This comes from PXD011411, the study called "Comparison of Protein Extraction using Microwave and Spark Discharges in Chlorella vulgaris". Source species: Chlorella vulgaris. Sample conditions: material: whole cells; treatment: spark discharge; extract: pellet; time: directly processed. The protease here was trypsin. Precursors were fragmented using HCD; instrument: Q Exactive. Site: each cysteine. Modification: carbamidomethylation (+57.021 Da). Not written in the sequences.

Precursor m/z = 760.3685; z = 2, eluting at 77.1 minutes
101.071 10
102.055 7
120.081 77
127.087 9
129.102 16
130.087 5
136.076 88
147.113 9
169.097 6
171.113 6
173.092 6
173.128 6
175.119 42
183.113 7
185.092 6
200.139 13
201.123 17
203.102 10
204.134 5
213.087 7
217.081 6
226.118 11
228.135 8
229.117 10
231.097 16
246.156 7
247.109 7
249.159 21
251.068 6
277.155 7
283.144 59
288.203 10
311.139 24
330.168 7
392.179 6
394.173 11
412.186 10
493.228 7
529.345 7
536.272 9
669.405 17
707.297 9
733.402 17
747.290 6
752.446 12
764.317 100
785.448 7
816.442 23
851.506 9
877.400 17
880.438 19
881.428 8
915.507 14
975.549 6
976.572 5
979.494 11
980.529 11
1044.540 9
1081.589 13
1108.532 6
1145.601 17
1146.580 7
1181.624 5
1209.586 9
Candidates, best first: {"FYTEVM[Oxidation]GM[Oxidation]QLIR": 0.99}
Molecular formula: C67H106N16O20S2
Precursor error: +0.9 ppm
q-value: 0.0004
Source protein: lactoylglutathione lyase (D9Q98_003052, A0A9D4TVW1)
Location: 197-208
Species: Chlorella vulgaris
Matched peaks: y1 (175.119) | y2 (288.203) | y4 (529.345) | y6 (733.402) | y7 (880.438) | y10 (1209.586) | b2 (311.139) | b3 (412.186) | y6-CH4SO (669.405) | y7-CH4SO (816.442) | y8-CH4SO (915.507) | y10-CH4SO (1145.601) | b3-H2O (394.173) | a2 (283.144) | internal EV-CO (201.123) | internal TE-CO (203.102) | internal TE-H2O (213.087) | internal EV (229.117) | internal TE (231.097) | internal VM[Oxidation] (247.109) | internal TEV (330.168) | internal YTEV (493.228) | immonium Q (101.071) | immonium E (102.055) | immonium F (120.081) | immonium Y (136.076)